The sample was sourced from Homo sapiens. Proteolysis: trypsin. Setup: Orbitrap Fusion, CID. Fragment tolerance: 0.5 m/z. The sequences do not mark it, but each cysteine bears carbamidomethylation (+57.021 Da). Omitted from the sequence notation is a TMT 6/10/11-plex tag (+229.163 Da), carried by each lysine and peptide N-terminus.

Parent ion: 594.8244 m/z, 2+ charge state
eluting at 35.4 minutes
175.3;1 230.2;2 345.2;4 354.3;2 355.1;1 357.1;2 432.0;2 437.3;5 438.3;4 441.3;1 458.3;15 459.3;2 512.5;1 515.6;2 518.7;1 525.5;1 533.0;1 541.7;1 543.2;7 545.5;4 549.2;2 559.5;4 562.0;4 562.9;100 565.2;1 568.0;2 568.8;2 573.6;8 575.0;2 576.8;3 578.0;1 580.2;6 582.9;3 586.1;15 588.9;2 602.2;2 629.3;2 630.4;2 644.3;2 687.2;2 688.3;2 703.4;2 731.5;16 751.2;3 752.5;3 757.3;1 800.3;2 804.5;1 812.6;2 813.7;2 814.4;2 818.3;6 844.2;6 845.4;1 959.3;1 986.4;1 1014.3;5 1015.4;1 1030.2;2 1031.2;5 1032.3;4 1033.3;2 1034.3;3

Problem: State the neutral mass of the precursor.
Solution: Result 1187.634 Da; calc: (m/z − 1.00728) × 2.

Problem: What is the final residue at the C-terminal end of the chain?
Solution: Residue: arginine (R).

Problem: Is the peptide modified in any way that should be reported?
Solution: No, none to report.

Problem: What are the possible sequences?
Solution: DSLGESPVR
Estimated confidence: 99%

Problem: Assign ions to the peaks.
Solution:
y4 458.3
y6 644.3
b1 345.2
b2 432.0
b3 545.5
b4 602.2
b5 731.5
b6 818.3
b8 1014.3
b6-H2O 800.3
p-H2O^2+ 586.1
y4 13C 459.3
b8 13C 1015.4

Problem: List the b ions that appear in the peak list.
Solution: b1, b2, b3, b4, b5, b6 and b8.

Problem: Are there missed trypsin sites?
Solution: The peptide contains none.